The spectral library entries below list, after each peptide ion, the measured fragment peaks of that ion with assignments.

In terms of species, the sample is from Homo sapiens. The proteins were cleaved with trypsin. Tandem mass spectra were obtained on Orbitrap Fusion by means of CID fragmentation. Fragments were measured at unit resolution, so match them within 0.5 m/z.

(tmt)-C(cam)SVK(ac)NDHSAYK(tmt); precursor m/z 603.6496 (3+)
230.21 3
248.20 2
376.17 7 y1
389.12 3
393.02 5
408.93 7
417.68 6 y5++
418.44 4
422.33 5
463.28 100
464.06 2
488.25 4 b6++
495.08 6
498.10 3
516.50 2
518.96 2
525.32 4
530.12 2
533.21 2
534.07 3
539.31 12 y2
543.00 21
546.19 3
547.21 2
548.47 4
556.71 15 b7++
557.54 4
559.23 2
565.63 2
576.32 2 b3
577.15 6
581.67 2
582.37 3
583.03 3
584.34 3
585.35 16
586.34 7
587.39 5
591.68 27 b8-NH3++ or b8-H2O++
593.22 4
594.55 10
597.70 41 p-H2O+++
610.29 7 y3
611.33 2 y3 M+1
626.68 4
632.96 3
635.98 5
639.84 3
649.25 2
664.40 5
693.60 8
694.61 12
697.38 17 y4
698.31 3 y4 M+1
703.11 2
710.47 2
717.28 3 b10++
746.51 5
784.56 3
785.51 3
826.34 6
827.20 4
860.49 3 b5
975.36 7 b6
Confidence in the match: confident, 99%

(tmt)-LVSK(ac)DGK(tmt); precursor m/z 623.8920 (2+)
230.17 11
315.30 6 a1
317.19 6
343.22 14 b1
433.28 54 y2
442.38 13 b2
475.10 7
487.42 7
548.17 7 y3
586.22 5
588.48 37
591.14 23
595.28 11
596.56 7
599.29 7
601.64 9
602.71 10
606.09 7
606.78 8
607.97 11
608.80 12
611.09 33
612.26 7
613.03 12
614.87 92 p-H2O++
617.41 100
659.25 24
660.39 9
662.29 4
671.07 4
681.31 20
684.87 6
688.51 7
691.29 10
694.04 10
696.44 9
698.24 8
699.16 17
701.66 12
702.69 5
705.26 22
707.62 5
710.47 5
712.69 13
714.20 12
717.00 5
718.24 8
719.83 5
720.47 5
747.66 6
772.40 7
805.55 21 y5
814.46 47 b5
856.69 11
857.46 12
858.39 11
904.50 13 y6
912.33 4
1001.48 4
1017.79 6
1089.69 11
1090.61 5
1091.63 9
1092.64 11
Confidence in the match: confident, 99%

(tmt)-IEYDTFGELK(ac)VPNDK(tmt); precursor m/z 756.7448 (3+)
351.84 15 y4++
376.30 8 y1
401.45 5 y5++
486.66 3
489.49 2
491.18 4 y2
505.22 2
593.24 7
605.31 3 y3
649.44 8 b9++
650.32 4
684.33 3 y4-H2O
685.30 3
699.22 3
701.23 3
702.37 100 y4
703.46 25 y4 M+1
704.83 3
717.66 3
718.73 3
720.19 2
723.89 10
725.26 4
726.13 5
727.30 3
728.10 2
728.79 2
729.50 2
730.13 3
730.74 3
731.63 3
732.52 3
733.61 4
734.87 97 b10++
738.67 24
740.83 10
741.75 5
742.70 14
744.16 4
745.06 7
745.77 3
746.54 4
748.01 5
769.75 2
774.89 3
784.33 69 b11++
801.47 17 y5
802.56 5 y5 M+1
833.73 3
835.01 4
851.41 3 b5
882.56 3
884.62 3
938.78 5
971.57 3 y6
998.63 4 b6
1184.66 5 b8
1185.66 3 b8 M+1
1297.74 3 b9
1298.67 2 b9 M+1
1314.78 17
1316.04 12
1567.01 4 b11
1567.99 5 b11 M+1
Confidence in the match: confident, 99%

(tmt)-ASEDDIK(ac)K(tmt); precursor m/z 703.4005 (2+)
230.28 17
248.20 10
300.07 9
301.22 10 b1
376.34 22 y1
404.44 18
421.16 13
426.15 78
473.41 23
501.82 15
517.22 17 b3
544.31 14
546.40 21 y2
552.01 9
555.24 12
568.62 9
569.36 11
570.18 9
572.31 8
588.25 25
593.10 9
602.35 10
622.46 15
629.86 22
632.26 41 b4
641.34 15
646.49 8
650.79 16
657.89 9
659.37 80 y3
667.35 20
669.14 10
670.25 18
671.31 28
672.46 14
674.13 11
675.33 9
676.34 21
677.46 11
681.38 26
682.63 21
684.46 9
685.27 100
686.18 26
687.06 15
688.16 15
688.93 30
689.65 17
691.47 13
692.73 8
694.42 53 p-H2O++
747.35 51 b5
774.58 47 y4
860.41 10 b6
889.45 9 y5
933.23 9
967.67 9
1030.57 16 b7
1105.69 15 y7
1247.76 10
1248.64 24
1249.59 10
1250.68 10
1251.70 14
Confidence in the match: confident, 99%

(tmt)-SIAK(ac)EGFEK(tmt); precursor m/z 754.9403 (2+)
230.25 10
317.22 7 b1
376.39 23 y1
386.29 22
430.15 7 b2
447.34 6
471.32 20
499.33 46
501.41 7 b3
505.83 27
518.33 11
564.33 6
636.11 8
643.36 12 a4
663.50 10
671.29 14 b4
688.67 6
695.89 6
696.92 7
701.53 6
703.32 10
709.36 28 y4
710.60 8
716.14 16
721.46 6
722.82 100
727.57 6
728.46 35
729.82 7
732.19 10
732.98 11
733.62 10
736.78 30
737.70 10
738.60 25
739.53 10
741.84 6
742.55 10
745.88 33 p-H2O++
787.17 6
800.36 18 b5
804.20 17
805.82 10
806.56 8
816.34 7
837.20 14
838.34 17 y5
857.44 6 b6
913.51 13
925.83 13
1004.44 7 b7
1008.60 14 y6
1010.69 69
1079.51 16 y7
1133.73 19 b8
1164.84 7
1180.90 6
1192.78 7 y8
1279.85 13
1350.83 12
1351.86 19
1352.84 21
1353.90 8
1354.81 10
Confidence in the match: confident, 99%